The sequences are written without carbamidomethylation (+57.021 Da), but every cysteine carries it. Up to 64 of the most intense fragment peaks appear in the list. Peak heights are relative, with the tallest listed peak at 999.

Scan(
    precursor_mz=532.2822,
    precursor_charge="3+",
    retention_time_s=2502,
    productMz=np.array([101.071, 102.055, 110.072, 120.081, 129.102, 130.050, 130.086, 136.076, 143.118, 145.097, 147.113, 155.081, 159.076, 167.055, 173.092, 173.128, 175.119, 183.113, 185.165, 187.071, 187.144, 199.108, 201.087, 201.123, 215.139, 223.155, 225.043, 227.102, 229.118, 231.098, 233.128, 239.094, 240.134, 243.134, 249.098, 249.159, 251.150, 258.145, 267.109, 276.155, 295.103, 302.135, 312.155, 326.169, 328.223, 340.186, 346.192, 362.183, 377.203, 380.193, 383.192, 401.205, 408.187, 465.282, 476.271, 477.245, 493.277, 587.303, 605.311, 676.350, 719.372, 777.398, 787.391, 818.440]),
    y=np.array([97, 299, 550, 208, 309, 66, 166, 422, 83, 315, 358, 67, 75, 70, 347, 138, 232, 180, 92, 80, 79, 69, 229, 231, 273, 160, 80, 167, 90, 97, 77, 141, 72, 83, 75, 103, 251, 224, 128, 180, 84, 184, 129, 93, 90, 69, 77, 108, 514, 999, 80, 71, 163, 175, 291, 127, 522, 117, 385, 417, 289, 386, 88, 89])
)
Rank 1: LEHLPEVTAEVTEK [0.99]
PTMs: none
Chemical formula: C70H115N17O25
Error: -0.1 ppm
Explained intensity: 79%
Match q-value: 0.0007
What each peak is: 147.11 = y(1), 276.16 = y(2), 377.20 = y(3), 476.27 = y(4), 605.31 = y(5), 676.35 = y(6), 777.40 = y(7), 243.13 = b(2), 380.19 = b(3), 493.28 = b(4), 719.37 = b(6), 818.44 = b(7), 129.10 = y(1)-H2O, 130.09 = y(1)-NH3, 258.15 = y(2)-H2O, 587.30 = y(5)-H2O, 362.18 = b(3)-H2O, 215.14 = a(2), 465.28 = a(4), 145.10 = internal-TA-CO, 155.08 = internal-TA-H2O, 173.09 = internal-TA, 173.13 = internal-VT-CO, 183.11 = internal-VT-H2O, 199.11 = internal-PE-CO, 201.09 = internal-AE, 201.12 = internal-VT, 223.16 = internal-HL-CO, 227.10 = internal-PE, 229.12 = internal-EV, 231.10 = internal-TE, 249.10 = internal-EH-H2O, 251.15 = internal-HL, 267.11 = internal-EH, 302.14 = internal-TAE, 326.17 = internal-PEV, 340.19 = internal-LPE, 401.21 = internal-EVTA, 477.25 = internal-EHLP, 102.06 = imm. E, 110.07 = imm. H

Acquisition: Sample species: Synechococcus elongatus PCC 7942 = FACHB-805. Isolated thylakoid membranes digested in-solution with trypsin (Rapigest, ammonium bicarbonate), C18 StageTip desalting; nanoLC-MS/MS on a Q Exactive in data-dependent top-10 mode; label-free quantification in Progenesis QI. Protease for the digest: trypsin. The mass spectrometer used for acquisition was Q Exactive.